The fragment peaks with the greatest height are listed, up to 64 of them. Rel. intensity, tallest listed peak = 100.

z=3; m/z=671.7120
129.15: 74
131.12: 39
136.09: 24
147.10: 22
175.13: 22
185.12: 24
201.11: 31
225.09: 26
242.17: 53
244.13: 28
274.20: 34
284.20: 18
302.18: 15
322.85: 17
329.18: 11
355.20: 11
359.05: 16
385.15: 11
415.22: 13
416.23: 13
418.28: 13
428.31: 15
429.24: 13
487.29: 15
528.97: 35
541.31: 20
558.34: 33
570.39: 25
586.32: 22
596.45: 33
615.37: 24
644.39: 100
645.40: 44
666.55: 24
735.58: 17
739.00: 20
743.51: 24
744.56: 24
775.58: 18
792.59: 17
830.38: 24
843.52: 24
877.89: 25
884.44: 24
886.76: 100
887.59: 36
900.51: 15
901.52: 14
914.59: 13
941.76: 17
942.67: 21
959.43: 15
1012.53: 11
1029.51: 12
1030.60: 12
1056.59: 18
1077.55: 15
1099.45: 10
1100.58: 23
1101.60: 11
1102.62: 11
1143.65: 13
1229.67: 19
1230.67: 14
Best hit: LQSTLLKETQQVPEGTLK
ID confidence: high
Chemical formula: C88H153N23O30
Explained intensity: 43%
Cleavages seen: 10 of 17
Precursor neutral mass: 2012.114 Da
Explained peaks: 644.39 -> y6, 886.76 -> y16 2+, 129.15 -> y1-H2O, 242.17 -> b2, 645.40 -> y6 13C, 528.97 -> y14 3+, 274.20 -> y5 2+, 225.09 -> b2-NH3, 615.37 -> y11 2+, 743.51 -> y7, 1100.58 -> y10, 147.10 -> y1, 1229.67 -> y11, 322.85 -> y6 2+, 792.59 -> y14 2+, 1230.67 -> y11 13C, 418.28 -> y4, 329.18 -> b3, 1101.60 -> y10 13C

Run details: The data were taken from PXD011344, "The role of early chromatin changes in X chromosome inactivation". Sample source (organism): Mus musculus. Sample conditions: strain: TX1072 female embryonic stem cell line or derived clone; material: embryonic stem cell nuclear extract; extract: anti-FLAG immunoprecipitation, on-bead digest. Digest: trypsin. Recorded with HCD fragmentation (instrument: Orbitrap Fusion). Expect fragment mass errors of up to 0.5 m/z.